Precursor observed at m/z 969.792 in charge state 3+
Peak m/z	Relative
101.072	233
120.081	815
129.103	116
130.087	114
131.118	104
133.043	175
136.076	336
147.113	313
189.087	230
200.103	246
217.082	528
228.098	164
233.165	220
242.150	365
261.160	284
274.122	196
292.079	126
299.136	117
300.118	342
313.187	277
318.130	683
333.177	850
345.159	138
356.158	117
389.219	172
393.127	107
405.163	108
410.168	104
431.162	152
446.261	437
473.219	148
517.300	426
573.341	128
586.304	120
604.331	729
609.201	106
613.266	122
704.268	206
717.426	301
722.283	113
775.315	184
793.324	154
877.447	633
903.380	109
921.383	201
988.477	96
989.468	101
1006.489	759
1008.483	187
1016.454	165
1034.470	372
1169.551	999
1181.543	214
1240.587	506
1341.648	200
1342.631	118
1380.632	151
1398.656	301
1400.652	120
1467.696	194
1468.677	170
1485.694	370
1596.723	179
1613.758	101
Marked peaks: y1 = 147.113; y3 = 333.177; y4 = 446.261; y5 = 517.300; y6 = 604.331; y8 = 877.447; y9 = 1006.489; y10 = 1169.551; y11 = 1240.587; y12 = 1341.648; y13 = 1398.656; y14 = 1485.694; y15 = 1613.758; b2 = 217.082; b3 = 318.130; b5 = 609.201; b6 = 722.283; b7 = 793.324; b8 = 921.383; b9 = 1034.470; b10 = 1181.543; y1-H2O = 129.103; y1-NH3 = 130.087; y9-H2O = 988.477; y9-NH3 = 989.468; y14-H2O = 1467.696; y14-NH3 = 1468.677; y15-NH3 = 1596.723; b3-H2O = 300.118; b4-H2O = 431.162; b6-H2O = 704.268; b7-H2O = 775.315; b8-H2O = 903.380; b9-H2O = 1016.454; a2 = 189.087; int(AQ) = 200.103; int(LF-CO) = 233.165; int(QL) = 242.150; int(LF) = 261.160; int(C(cam)L) = 274.122; int(MC(cam)) = 292.079; int(LAQ) = 313.187; int(C(cam)LA) = 345.159; int(QLF) = 389.219; int(TMC(cam)) = 393.127; int(MC(cam)L) = 405.163; int(C(cam)LAQ) = 473.219; imm. Q = 101.072; imm. F = 120.081; imm. C(cam) = 133.043; imm. Y = 136.076
Top hit: SETMC(cam)LAQLFLQSGTAYEC(cam)LSALGEK - very high
Modifications: carbamidomethylation on C5 and carbamidomethylation on C19 | Elemental formula: C124H199N31O43S3 | Matched intensity: 89% | Protein match: V-type proton ATPase 116 kDa subunit a 2 (ATP6V0A2, Q9Y487) | Position in protein: 7-32 | Taxon: Homo sapiens | Neutral mass: 2906.354 Da

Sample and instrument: Species in the dataset: Homo sapiens and Mus musculus. Conditions of this sample: strain: SH-SY5Y; material: SH-SY5Y cells differentiated into neurons; genotype: SACS knockout; treatment: anti-sacsin immunoprecipitation; extract: sacsin immunoprecipitation eluate; method: Q Exactive HF. Digestion of the proteins employed trypsin. Fragmentation mode: HCD.